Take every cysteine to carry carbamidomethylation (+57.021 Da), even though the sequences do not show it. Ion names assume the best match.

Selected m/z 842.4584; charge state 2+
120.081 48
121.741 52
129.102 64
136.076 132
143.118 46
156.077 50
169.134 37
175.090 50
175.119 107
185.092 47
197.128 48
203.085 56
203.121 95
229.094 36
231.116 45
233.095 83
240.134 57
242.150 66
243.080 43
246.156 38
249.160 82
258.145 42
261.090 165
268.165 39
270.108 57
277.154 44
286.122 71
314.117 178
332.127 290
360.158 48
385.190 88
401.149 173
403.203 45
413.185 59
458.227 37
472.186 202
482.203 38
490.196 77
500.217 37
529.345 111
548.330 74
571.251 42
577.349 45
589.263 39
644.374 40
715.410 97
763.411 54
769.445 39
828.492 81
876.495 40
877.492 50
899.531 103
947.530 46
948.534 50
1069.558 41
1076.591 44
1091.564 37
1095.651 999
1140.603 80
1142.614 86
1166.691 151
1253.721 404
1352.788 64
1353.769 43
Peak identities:
- 169.13: internal-PV-CO
- 175.09: internal-MA-CO
- 175.12: y1
- 197.13: internal-PV
- 203.09: internal-MA
- 233.10: a2
- 240.13: internal-AVS-H2O
- 242.15: internal-VAA
- 243.08: b2-H2O
- 246.16: y2
- 258.15: internal-AVS
- 261.09: b2
- 268.17: internal-APV
- 314.12: b3-H2O
- 332.13: b3
- 413.19: b4-H2O
- 500.22: b5-H2O
- 529.35: y5
- 548.33: y11++
- 571.25: b6-H2O
- 589.26: b6
- 644.37: y6
- 715.41: y7
- 828.49: y8
- 899.53: y9
- 1095.65: y11
- 1166.69: y12
- 1253.72: y13
- 1352.79: y14
Interpretation: EMAVSAPVAIADIVAAR
Certainty: 99%
PTMs: none; Formula: C73H126N20O23S; Theoretical neutral mass: 1682.9025 Da; Share of listed intensity explained: 62%; Bond coverage: 12 of 16; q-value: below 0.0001; Source protein: Protein FAM98A (NEMVEDRAFT_v1g212843, A7SIL8); Location: 249-265; Species: Nematostella vectensis; Neutral mass: 1682.902 Da; Residues whose order the peaks leave open: E1-M2, P7-V8, I13-A15

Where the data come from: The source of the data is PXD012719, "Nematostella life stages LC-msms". organism=Nematostella vectensis. Digestion was done with trypsin. The mass spectrometer used was Q Exactive, with HCD as the fragmentation method.